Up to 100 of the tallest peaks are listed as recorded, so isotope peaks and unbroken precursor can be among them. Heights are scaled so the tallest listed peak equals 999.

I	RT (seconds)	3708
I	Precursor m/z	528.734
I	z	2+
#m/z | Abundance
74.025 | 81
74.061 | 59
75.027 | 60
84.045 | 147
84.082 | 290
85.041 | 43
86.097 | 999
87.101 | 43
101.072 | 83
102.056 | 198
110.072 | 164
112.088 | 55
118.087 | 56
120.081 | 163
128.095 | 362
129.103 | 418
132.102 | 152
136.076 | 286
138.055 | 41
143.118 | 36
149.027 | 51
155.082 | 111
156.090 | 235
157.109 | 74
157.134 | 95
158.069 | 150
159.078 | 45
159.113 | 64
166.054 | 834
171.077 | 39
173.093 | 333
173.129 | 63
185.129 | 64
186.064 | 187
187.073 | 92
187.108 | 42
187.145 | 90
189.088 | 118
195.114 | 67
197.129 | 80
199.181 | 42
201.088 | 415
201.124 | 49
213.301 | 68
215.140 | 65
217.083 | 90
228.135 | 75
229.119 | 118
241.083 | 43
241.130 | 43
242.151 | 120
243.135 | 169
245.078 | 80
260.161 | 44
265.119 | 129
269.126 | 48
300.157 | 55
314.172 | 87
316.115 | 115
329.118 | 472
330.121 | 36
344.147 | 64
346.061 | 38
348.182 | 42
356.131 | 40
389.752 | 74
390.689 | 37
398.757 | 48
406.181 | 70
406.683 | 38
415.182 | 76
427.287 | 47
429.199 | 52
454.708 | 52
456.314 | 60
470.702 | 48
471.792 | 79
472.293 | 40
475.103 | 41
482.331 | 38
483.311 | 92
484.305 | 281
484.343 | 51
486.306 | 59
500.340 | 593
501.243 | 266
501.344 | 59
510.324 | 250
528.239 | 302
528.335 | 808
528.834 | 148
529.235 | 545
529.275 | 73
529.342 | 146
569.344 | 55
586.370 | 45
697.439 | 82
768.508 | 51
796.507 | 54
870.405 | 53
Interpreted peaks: 166.054 [y1 +M(+15.99)], 329.118 [y2 +Y], 201.088 [b2 +AE], 314.172 [b3 +I], 265.119 [y2-64], 173.093 [a2], 300.157 [internal IAD], 316.115 [internal ADE], 344.147 [internal DEV], 415.182 [internal ADEV], 429.199 [internal EIAD], 84.045 [immonium E-18], 86.097 [immonium L/I], 102.056 [immonium E], 136.076 [immonium Y], 87.101 [immonium L/I iso1], 330.121 [y2 iso1]
What it could be:
1. AEIADEVYM(+15.99) 50%
2. LDAELDAYM(+15.99) 5%

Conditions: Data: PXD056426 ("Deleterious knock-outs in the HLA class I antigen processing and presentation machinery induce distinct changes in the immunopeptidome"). The sample was sourced from Homo sapiens. Sample details: strain: HAP1; material: cultured cells; extract: HLA class I immunopeptides (W6/32 immunoprecipitation). There was no protease digestion in this experiment. Instrument and fragmentation method: Q Exactive HF, HCD.